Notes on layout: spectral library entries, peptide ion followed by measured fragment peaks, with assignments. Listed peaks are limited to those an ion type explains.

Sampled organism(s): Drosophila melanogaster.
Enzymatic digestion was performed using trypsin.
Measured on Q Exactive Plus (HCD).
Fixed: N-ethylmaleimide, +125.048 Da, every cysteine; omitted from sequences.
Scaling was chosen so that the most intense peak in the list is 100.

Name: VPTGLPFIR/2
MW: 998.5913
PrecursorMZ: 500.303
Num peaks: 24
70.066 63 imm(P)
72.082 37 imm(V)
74.061 4 imm(T)
86.097 100 imm(L/I)
120.081 12 imm(F)
169.134 19 a2
171.113 10 internal-GL
175.119 9 y1
197.128 14 b2
199.108 12 internal-PT
238.118 2 internal-PTG-H2O
256.129 7 internal-PTG
266.666 6 y4²⁺
355.198 3 b4
369.214 10 internal-PTGL
441.763 3 y8-H2O²⁺
450.769 83 y8²⁺
468.280 3 b5
491.297 4 parent-H2O²⁺
532.324 43 y4
645.410 4 y5
702.429 29 y6
803.478 34 y7
900.531 9 y8
Probability correct: 99%

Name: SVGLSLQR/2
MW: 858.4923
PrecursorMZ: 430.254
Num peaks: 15
60.045 4 a1
72.082 34 imm(V)
84.045 3 imm(Q-NH3)
86.097 51 imm(L/I)
159.113 100 a2
175.119 9 y1
187.108 28 b2
242.150 3 internal-LQ
244.129 10 b3
303.178 2 y2
416.261 3 y3
421.249 3 parent-H2O²⁺
503.294 18 y4
616.377 4 y5
673.399 65 y6
Probability correct: 99%

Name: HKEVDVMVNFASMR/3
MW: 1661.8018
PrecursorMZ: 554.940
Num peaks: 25
120.081 24 imm(F)
175.119 28 y1
203.122 15 internal-VM-CO
214.119 6 internal-VN
231.116 6 internal-VM
266.161 4 b2
305.153 5 b5²⁺
354.687 11 b6²⁺
393.192 22 y3
411.202 5 b7-H2O²⁺
420.207 17 b7²⁺
464.229 54 y4
469.741 7 b8²⁺
609.301 18 b5
611.296 37 y5
680.374 4 a6
708.313 18 y6-NH3
708.368 23 b6
725.340 100 y6
807.380 10 y7-NH3
824.408 37 y7
839.404 30 b7
938.478 5 b8
955.449 7 y8
1052.521 4 b9
Probability correct: 99%

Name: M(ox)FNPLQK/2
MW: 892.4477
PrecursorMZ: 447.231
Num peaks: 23
70.066 8 imm(P)
84.045 7 imm(Q-NH3)
84.081 24 imm(K-NH3)
86.097 100 imm(L/I)
101.071 6 imm(Q)
120.081 24 imm(F)
129.102 28 y1-H2O
130.087 21 y1-NH3
147.113 41 y1
231.113 4 b2-CH4SO
257.161 5 y2-H2O
258.145 13 y2-NH3
267.116 18 a2
275.171 8 y2
295.111 11 b2
339.203 6 internal-PLQ
345.156 6 b3-CH4SO
409.155 8 b3
415.232 57 parent-CH4SO²⁺
438.718 9 parent-NH3²⁺
485.309 20 y4
599.352 12 y5
746.420 7 y6
Probability correct: 99%

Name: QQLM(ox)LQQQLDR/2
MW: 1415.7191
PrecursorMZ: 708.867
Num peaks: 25
101.071 26 a1
175.119 30 y1
239.114 12 b2-H2O
240.098 16 b2-NH3
257.124 15 b2
261.127 8 internal-LM(ox)
290.146 14 y2
353.182 28 b3-NH3
389.184 6 internal-QLM(ox)
403.230 14 y3
500.217 33 b4-NH3
517.242 5 b4
524.267 6 y8²⁺
531.289 15 y4
580.811 9 y9²⁺
612.317 7 b5-H2O
659.347 31 y5
699.862 100 parent-H2O²⁺
770.381 5 y6-NH3
787.406 32 y6
900.490 33 y7
983.527 11 y8-CH4SO
1047.526 18 y8
1096.611 13 y9-CH4SO
1160.612 18 y9
Probability correct: 99%

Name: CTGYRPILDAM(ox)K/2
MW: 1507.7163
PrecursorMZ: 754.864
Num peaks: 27
129.102 16 y1-H2O
130.086 5 y1-NH3
136.076 4 imm(Y)
147.113 9 y1
230.150 5 y2-CH4SO
276.137 1 y2-H2O
294.148 4 y2
301.187 8 y3-CH4SO
365.185 11 y3
416.214 2 y4-CH4SO
439.256 1 internal-PILD
480.213 2 y4
572.778 8 b9²⁺
593.297 2 y5
608.294 3 b10²⁺
706.295 4 b5
722.866 100 parent-CH4SO²⁺
739.432 1 y7-CH4SO
745.861 4 parent-H2O²⁺
803.430 2 y7
888.436 1 a7
916.434 4 b7
1029.518 6 b8
1144.546 23 b9
1215.586 10 b10
1298.620 3 b11-CH4SO
1362.617 5 b11
Probability correct: 99%